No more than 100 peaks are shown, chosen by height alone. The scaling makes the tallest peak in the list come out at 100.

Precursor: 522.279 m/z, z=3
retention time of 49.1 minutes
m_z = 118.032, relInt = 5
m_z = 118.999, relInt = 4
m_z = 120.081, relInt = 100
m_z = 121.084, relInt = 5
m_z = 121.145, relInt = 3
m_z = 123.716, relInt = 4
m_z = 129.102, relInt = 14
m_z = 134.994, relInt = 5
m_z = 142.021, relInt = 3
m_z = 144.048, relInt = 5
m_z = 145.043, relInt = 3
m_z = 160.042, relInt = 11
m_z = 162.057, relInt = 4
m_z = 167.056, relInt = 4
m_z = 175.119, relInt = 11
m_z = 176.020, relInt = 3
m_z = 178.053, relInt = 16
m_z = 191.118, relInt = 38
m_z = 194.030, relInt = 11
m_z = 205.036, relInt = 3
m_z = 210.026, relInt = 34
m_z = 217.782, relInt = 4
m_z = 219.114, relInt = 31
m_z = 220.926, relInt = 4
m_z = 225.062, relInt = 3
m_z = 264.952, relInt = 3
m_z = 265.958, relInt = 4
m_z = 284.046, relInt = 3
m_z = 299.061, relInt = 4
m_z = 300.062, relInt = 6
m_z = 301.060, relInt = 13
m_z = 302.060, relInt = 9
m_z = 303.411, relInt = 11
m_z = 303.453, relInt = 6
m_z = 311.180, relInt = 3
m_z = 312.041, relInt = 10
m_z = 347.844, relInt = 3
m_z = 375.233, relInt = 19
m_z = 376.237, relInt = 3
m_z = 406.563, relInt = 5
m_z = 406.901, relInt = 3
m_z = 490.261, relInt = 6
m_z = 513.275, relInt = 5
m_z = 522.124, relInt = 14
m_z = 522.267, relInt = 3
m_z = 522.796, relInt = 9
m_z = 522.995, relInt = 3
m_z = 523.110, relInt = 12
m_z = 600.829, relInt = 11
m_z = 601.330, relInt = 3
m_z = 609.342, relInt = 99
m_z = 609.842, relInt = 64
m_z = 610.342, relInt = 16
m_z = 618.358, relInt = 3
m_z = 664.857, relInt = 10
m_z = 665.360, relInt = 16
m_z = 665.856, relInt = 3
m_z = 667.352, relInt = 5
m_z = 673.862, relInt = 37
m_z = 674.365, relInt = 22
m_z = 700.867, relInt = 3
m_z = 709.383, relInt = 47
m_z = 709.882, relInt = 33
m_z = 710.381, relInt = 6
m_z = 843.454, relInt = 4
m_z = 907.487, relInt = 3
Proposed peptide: FAEPGRAFAKDSIR - 99%
Mods: none
Calculated mass: 1563.8158 Da
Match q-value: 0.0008
Source protein: Protein transport protein Sec61 gamma-2 subunit (Dvir\GJ16006, B4MAY8)
Species: Drosophila virilis
Peak annotations: 120.081 = immonium F, 121.084 = immonium F isotope, 175.119 = y1, 191.118 = a2, 219.114 = b2, 375.233 = y3, 376.237 = y3 isotope, 406.563 = y11+++, 406.901 = y11+++ isotope, 490.261 = y4, 600.829 = y11-NH3++, 601.330 = y11-NH3++ isotope, 609.342 = y11++, 609.842 = y11++ isotope, 610.342 = y11++ 2nd isotope, 618.358 = y5, 664.857 = y12-H2O++, 673.862 = y12++, 674.365 = y12++ isotope, 700.867 = y13-NH3++, 709.383 = y13++, 709.882 = y13++ isotope, 710.381 = y13++ 2nd isotope

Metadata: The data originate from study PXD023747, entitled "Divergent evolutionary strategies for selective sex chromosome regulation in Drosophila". Species: Drosophila virilis. Sample details: treatment: FLAG pull-down of MSL2vir-FLAG; extract: anti-FLAG affinity purification, on-bead tryptic digest. Digestion enzyme: trypsin. Setup: Q Exactive HF, HCD.